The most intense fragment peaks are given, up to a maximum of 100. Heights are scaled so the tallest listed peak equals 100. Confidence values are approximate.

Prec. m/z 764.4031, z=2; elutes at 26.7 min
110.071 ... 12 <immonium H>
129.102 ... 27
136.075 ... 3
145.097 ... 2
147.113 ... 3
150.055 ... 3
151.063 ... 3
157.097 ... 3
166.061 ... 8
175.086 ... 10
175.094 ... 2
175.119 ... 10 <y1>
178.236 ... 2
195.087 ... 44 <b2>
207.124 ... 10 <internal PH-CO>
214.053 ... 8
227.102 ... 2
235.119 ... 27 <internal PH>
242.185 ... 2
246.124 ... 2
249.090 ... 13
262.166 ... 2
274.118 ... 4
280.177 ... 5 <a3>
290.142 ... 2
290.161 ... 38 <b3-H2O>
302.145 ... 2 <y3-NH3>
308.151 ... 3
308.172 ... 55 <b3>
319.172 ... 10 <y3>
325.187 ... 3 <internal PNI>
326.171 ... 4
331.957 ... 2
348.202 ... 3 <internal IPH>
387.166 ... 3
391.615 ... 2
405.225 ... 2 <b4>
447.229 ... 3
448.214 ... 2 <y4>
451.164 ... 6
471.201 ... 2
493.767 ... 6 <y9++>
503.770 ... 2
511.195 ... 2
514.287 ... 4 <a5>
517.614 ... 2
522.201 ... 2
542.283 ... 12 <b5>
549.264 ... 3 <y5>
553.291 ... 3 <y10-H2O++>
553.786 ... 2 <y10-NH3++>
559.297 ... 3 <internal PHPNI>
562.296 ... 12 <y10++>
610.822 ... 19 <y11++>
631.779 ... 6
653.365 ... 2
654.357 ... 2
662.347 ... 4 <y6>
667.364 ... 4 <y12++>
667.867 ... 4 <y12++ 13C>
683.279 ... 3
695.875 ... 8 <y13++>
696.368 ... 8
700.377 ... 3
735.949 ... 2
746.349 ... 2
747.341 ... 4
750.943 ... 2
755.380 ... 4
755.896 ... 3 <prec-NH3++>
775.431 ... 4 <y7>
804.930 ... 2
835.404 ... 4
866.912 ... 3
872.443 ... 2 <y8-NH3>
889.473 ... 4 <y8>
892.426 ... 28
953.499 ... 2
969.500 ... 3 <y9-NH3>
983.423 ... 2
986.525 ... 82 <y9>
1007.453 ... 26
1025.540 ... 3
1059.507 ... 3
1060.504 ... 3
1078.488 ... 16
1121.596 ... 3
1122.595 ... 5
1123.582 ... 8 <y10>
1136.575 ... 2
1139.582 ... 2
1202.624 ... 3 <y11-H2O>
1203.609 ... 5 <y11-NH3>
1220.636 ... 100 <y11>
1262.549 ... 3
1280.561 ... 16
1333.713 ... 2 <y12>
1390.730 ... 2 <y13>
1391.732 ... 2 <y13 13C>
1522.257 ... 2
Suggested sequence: HGIPHPNIITESGR, almost certain
Modified residues: none; Molecular formula: C66H106N22O20; Mass error: -2.4 ppm; Intensity explained: 64%; From protein: Biosynthetic arginine decarboxylase (speA, A0A246EVF7); Precursor neutral mass: 1526.792 Da

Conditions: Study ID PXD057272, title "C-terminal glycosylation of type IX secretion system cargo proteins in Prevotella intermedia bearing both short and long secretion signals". Organism: Prevotella intermedia ATCC 25611 = DSM 20706. Sample details: strain: ATCC 25611; medium: brain-heart infusion and tryptic soy broth with hemin, vitamin K and cysteine; time: 24 h growth. The proteins underwent trypsin digestion. Note that the instrument was Orbitrap Fusion Lumos.